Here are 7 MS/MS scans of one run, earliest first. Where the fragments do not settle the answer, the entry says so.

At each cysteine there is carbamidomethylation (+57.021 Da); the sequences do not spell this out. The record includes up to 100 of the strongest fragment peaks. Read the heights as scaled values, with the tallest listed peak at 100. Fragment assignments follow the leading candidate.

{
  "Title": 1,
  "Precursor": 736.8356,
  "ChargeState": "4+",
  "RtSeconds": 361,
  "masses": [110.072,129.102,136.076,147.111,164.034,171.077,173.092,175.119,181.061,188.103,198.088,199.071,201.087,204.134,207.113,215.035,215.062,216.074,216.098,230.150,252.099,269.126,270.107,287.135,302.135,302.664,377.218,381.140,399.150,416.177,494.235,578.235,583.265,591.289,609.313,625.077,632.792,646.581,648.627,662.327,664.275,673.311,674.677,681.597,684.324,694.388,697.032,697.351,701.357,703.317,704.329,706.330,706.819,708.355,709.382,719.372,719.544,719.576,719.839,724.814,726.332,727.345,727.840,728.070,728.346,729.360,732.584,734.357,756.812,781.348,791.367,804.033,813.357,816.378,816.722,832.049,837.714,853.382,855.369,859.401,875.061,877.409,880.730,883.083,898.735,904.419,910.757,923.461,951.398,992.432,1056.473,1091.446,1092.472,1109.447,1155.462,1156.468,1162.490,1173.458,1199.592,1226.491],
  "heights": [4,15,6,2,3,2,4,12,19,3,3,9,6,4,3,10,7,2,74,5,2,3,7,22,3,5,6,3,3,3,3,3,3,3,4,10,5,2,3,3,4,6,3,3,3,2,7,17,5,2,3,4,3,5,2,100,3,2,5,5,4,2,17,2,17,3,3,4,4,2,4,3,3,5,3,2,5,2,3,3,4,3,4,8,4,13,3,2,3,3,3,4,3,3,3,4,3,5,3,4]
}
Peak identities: 175.119 is y1 +R | 726.332 is y5 | 855.369 is y6 +E | 1173.458 is y9 +GTC | 648.627 is y16+++ | 216.098 is b2 +SQ | 287.135 is b3 +A | 416.177 is b4 +E | 816.378 is b8 | 591.289 is b17+++ | 837.714 is b23+++ | 1155.462 is y9-H2O | 578.235 is y9-H2O++ | 1226.491 is y10-H2O | 664.275 is y11-H2O++ | 756.812 is y13-H2O++ | 813.357 is y14-H2O++ | 992.432 is y17-NH3++ | 1056.473 is y18-NH3++ | 198.088 is b2-H2O | 199.071 is b2-NH3 | 269.126 is b3-H2O | 270.107 is b3-NH3 | 399.150 is b4-NH3 | 188.103 is a2 | 732.584 is precursor-NH3++++ | 302.135 is internal-AET | 110.072 is H immonium | 136.076 is Y immonium | 1156.468 is y9-H2O isotope
ID: SQAETGEIKGHYLNATAGTCEEM[+31.9898]MKR 0.20; SQAETGEIKGHYLNATAGTCEEMM[+31.9898]KR 0.15

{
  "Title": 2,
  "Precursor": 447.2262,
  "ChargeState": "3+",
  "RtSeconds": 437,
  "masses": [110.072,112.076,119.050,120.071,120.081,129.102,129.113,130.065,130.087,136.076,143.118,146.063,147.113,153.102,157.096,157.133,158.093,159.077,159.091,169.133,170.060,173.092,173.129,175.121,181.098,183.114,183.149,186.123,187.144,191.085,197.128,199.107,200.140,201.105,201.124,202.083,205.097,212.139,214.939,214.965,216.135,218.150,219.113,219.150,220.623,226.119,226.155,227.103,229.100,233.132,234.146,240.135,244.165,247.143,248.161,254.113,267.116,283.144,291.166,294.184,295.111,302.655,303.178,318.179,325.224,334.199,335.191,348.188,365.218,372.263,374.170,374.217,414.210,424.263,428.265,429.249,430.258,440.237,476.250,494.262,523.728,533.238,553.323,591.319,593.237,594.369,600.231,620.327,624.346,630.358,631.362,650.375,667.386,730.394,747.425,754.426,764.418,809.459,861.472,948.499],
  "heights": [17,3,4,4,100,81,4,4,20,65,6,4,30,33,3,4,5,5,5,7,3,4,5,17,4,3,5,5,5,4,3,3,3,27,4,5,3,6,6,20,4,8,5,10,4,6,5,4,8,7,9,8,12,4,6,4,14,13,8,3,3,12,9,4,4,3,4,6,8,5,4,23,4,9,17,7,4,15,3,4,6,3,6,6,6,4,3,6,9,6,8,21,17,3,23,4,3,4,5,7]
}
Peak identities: 175.121 is y1 +R | 303.178 is y3 +GA | 440.237 is y4 +H | 220.623 is y4++ | 553.323 is y5 +I | 650.375 is y6 +P | 747.425 is y7 +P | 374.217 is y7++ | 861.472 is y8 +N | 948.499 is y9 +S | 229.100 is b2 +PM | 593.237 is b5 +YSN | 158.093 is y1-NH3 | 730.394 is y7-NH3 | 201.105 is a2 | 110.072 is H immonium | 129.113 is R immonium | 136.076 is Y immonium
ID: PMYSNPPIHGAR 0.99
Bond coverage: 9 of 11

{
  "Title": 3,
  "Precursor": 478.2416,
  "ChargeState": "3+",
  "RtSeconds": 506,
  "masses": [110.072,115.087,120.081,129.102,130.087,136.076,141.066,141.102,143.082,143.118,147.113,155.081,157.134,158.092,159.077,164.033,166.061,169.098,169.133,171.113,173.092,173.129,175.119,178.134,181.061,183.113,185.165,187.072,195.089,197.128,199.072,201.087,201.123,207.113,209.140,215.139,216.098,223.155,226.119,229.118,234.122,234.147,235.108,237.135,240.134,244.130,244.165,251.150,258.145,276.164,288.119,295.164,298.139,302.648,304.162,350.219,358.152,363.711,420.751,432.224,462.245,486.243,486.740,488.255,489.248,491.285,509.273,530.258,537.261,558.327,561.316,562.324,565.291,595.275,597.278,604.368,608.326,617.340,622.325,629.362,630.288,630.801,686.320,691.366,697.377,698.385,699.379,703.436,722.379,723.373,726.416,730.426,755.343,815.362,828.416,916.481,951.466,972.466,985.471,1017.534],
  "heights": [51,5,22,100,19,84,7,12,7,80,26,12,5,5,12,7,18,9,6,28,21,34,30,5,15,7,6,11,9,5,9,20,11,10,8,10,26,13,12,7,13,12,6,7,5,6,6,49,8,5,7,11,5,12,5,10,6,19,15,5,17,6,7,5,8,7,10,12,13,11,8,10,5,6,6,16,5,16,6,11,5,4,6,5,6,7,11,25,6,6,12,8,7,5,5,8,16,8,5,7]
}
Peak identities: 295.164 is y2 +YL | 432.224 is y3 +H | 489.248 is y4 +G | 617.340 is y5 +K | 730.426 is y6 +I | 916.481 is y8 +GE | 1017.534 is y9 +T | 509.273 is y9++ | 216.098 is b2 +SQ | 199.072 is b2-NH3 | 110.072 is H immonium | 136.076 is Y immonium
ID: SQAETGEIKGHYL 0.98
Bond coverage: 8 of 12

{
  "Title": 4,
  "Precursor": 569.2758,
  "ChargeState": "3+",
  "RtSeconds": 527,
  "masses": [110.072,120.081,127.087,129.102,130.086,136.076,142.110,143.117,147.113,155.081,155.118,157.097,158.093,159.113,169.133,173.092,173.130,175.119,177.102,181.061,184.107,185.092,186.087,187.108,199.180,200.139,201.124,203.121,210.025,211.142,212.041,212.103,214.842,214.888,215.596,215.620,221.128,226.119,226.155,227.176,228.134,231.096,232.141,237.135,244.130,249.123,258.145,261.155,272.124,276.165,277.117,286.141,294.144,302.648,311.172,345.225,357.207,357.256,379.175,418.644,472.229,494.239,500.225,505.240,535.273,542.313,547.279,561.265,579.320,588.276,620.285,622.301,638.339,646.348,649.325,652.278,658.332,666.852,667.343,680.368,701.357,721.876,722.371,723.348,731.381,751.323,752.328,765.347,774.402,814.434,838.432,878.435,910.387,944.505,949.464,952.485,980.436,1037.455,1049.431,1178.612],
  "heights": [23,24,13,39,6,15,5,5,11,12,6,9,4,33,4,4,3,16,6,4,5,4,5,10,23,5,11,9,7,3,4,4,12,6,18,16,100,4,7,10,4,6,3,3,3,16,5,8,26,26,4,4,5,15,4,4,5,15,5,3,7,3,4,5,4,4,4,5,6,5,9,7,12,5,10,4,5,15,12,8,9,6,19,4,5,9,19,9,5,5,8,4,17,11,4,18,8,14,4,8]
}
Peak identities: 175.119 is y1 +R | 276.165 is y2 +T | 505.240 is y4 +ND | 652.278 is y5 +M[+15.9949] | 765.347 is y6 +L | 878.435 is y7 +L | 949.464 is y8 +A | 212.103 is b2 +NP | 311.172 is b3 +V | 620.285 is b6 +HN[+0.9840]G | 379.175 is b7++ +H | 158.093 is y1-NH3 | 588.276 is y5-CH4SO | 701.357 is y6-CH4SO | 294.144 is b3-NH3 | 184.107 is a2 | 110.072 is H immonium
ID: NPVHN[+0.9840]GHALLM[+15.9949]NDTR 0.80

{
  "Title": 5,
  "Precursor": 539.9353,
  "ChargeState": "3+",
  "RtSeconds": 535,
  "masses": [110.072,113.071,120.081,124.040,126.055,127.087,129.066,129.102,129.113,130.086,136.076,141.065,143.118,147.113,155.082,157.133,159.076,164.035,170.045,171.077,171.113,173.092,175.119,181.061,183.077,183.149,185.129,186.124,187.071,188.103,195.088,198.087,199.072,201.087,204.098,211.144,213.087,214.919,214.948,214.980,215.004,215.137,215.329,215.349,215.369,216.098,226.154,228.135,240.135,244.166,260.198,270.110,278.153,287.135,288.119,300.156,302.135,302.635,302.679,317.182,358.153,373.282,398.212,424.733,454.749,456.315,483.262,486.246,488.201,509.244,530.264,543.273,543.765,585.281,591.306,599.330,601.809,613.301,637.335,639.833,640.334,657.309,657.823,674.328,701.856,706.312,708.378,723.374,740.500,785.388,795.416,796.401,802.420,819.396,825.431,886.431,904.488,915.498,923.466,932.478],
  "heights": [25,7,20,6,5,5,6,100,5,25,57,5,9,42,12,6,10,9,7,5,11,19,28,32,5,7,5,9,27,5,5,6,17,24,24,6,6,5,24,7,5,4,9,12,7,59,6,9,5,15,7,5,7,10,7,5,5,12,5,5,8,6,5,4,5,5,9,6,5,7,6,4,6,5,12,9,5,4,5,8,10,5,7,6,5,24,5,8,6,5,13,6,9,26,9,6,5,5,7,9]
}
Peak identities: 204.098 is y2 +NA | 317.182 is y3 +L | 674.328 is y6 +GHY | 802.420 is y7 +K | 915.498 is y8 +I | 601.809 is y11++ +TGE | 701.856 is y13++ +AE | 216.098 is b2 +SQ | 287.135 is b3 +A | 187.071 is y2-NH3 | 300.156 is y3-NH3 | 785.388 is y7-NH3 | 657.823 is y12-NH3++ | 198.087 is b2-H2O | 199.072 is b2-NH3 | 270.110 is b3-NH3 | 188.103 is a2 | 288.119 is internal-ETG | 302.135 is internal-AET | 358.153 is internal-GHY | 486.246 is internal-KGHY | 110.072 is H immonium | 136.076 is Y immonium
ID: SQAETGEIKGHYLNA 0.99
Bond coverage: 8 of 14

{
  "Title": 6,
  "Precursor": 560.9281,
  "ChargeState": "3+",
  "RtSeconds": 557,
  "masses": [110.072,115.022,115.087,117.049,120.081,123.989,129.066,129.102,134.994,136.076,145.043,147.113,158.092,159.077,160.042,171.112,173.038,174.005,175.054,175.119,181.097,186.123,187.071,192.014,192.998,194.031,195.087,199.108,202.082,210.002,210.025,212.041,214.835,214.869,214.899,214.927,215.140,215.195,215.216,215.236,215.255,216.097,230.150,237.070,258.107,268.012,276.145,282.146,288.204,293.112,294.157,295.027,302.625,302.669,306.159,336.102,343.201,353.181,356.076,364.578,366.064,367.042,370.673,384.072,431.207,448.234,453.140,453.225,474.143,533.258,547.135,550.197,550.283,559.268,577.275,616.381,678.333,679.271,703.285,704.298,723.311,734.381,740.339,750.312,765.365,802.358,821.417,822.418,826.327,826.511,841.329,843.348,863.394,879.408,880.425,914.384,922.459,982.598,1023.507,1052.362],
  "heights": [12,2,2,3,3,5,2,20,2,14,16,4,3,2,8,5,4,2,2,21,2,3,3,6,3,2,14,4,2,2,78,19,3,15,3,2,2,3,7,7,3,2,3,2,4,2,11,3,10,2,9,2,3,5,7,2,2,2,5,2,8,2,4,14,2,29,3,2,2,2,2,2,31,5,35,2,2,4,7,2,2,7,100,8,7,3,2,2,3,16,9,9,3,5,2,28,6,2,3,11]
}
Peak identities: 175.119 is y1 +R | 306.159 is y2 +M | 453.225 is y3 +F | 550.283 is y4 +P | 678.333 is y5 +Q | 765.365 is y6 +S | 879.408 is y7 +N | 230.150 is b2 +TK | 703.285 is b6 | 802.358 is b7 +V | 158.092 is y1-NH3 | 533.258 is y4-NH3 | 431.207 is y7-H2O++ | 120.081 is F immonium
ID: TKDDENVNSQPFMR 0.90
Bond coverage: 9 of 13

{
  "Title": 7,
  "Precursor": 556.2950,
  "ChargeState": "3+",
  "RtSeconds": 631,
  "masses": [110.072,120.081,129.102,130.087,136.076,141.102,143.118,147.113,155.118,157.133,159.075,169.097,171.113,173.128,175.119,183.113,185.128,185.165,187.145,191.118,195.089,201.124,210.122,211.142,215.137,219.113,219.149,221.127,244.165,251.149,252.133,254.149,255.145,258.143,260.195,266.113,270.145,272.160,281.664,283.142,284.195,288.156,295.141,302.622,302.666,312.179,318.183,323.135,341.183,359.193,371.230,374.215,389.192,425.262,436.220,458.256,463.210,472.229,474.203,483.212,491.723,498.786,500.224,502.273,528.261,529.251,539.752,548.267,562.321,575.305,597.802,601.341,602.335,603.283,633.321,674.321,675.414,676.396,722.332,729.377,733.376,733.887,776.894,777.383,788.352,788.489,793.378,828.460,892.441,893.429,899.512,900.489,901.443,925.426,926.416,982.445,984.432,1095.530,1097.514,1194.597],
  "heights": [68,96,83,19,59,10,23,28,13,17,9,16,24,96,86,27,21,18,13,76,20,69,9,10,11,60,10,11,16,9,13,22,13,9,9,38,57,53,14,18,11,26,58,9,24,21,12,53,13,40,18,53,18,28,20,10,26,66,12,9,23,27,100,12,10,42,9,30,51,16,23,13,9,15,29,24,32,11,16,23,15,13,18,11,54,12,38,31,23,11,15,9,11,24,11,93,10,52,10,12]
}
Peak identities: 175.119 is y1 +R | 374.215 is y3 +AQ | 603.283 is y5 +ND | 674.321 is y6 +A | 925.426 is y8 +HN | 463.210 is y8++ | 982.445 is y9 +G | 491.723 is y9++ | 1095.530 is y10 +I | 548.267 is y10++ | 1194.597 is y11 +V | 597.802 is y11++ | 633.321 is y12++ +A | 733.376 is y14++ +SL | 776.894 is y15++ +S | 201.124 is b2 +IS | 288.156 is b3 +S | 483.212 is y9-NH3++ | 539.752 is y10-NH3++ | 183.113 is b2-H2O | 270.145 is b3-H2O | 173.128 is a2 | 254.149 is internal-SLA-H2O | 272.160 is internal-SLA | 284.195 is internal-LAV | 359.193 is internal-SSLA | 371.230 is internal-SLAV | 110.072 is H immonium
ID: ISSLAVIGHNANDAQR isolated at M+1 0.99
Bond coverage: 12 of 15

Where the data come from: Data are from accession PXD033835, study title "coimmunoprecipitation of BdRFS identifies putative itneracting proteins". Source organism: Brachypodium distachyon. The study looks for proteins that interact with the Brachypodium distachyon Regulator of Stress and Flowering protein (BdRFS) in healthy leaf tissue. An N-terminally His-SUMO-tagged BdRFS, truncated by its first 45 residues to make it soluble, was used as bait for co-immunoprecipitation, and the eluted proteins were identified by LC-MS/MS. Co-IP eluates run briefly on 12.5% SDS-PAGE, excised as single band, reduced, alkylated, in-gel trypsin digested; nanoLC on C18 PepMap 25 cm, 30 min gradient; Q Exactive HF-X top-15 DDA with HCD. Recorded for this sample: material: leaf; health: healthy; extract: co-immunoprecipitation eluate, in-gel trypsin digest. Enzyme: trypsin. Method used for fragmentation: HCD.